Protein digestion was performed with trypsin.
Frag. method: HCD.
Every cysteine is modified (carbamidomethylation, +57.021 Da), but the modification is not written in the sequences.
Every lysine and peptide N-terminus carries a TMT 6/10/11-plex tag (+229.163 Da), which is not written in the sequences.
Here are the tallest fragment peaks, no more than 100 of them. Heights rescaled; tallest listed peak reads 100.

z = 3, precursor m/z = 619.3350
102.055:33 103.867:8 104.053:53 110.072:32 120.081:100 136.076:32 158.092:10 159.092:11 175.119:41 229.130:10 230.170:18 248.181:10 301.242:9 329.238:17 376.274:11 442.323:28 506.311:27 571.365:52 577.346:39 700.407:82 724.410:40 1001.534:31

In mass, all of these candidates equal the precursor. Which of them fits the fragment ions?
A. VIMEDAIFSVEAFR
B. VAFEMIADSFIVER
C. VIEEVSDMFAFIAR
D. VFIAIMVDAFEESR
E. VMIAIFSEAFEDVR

Option: C; peptide: VIEEVSDMFAFIAR. The number of matched b and y ions is 4 for A, 2 for B, 9 for C, 2 for D and 2 for E.

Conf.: very strong, 99%
Fragment ions:
ion	m/z
Imm-F	120.08
b4	700.41
Imm-M	104.05
b3	571.37
y1	175.12
y6	724.41
y5	577.35
Imm-E	102.06
b7	1001.53
b2	442.32
y4	506.31
whole tag	230.17
b1	329.24
y2-NH3	229.13
y1-NH3	158.09
a1	301.24